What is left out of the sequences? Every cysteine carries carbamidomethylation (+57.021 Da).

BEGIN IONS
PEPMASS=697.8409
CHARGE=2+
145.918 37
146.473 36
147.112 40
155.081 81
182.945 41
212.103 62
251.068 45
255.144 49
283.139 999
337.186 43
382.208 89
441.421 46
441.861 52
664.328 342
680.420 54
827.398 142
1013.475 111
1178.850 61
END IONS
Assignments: 147.11 = y1 +K, 664.33 = y6, 827.40 = y7 +Y, 1013.48 = y8 +W, 155.08 = b2 +[Delta:H(2)C(2)]-AG, 283.14 = b3 +Q, 382.21 = b4 +V, 255.14 = a3
Leading candidate: [Delta:H(2)C(2)]-AGQVWYPDSAFK [85%]
PTMs: an acetaldehyde adduct on the N-terminus
Calculated monoisotopic mass: 1393.6667 Da
Precursor error: +0.4 ppm
Explained intensity: 80%
Bonds covered: 6 of 11
Source protein: Acetyl-CoA carboxylase (pod-2, H2L0M0)
Position in protein: 1878-1889
Neutral mass: 1393.667 Da
Order taken from the database: A1-G2, P7-F11

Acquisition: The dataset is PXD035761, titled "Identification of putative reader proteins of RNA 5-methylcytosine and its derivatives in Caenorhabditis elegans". Sample source (organism): Caenorhabditis elegans. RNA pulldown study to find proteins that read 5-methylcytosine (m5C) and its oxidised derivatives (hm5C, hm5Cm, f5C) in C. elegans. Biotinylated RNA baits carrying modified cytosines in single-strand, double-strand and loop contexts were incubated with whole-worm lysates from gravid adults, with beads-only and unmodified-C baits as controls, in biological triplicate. Recorded for this sample: material: whole worm lysate, RNA bait pulldown; time: gravid adult; medium: NGM plates with E. coli HB101. Protease: trypsin. Instrument of acquisition: Q Exactive. Note that fragments of known charge are reported as if singly charged.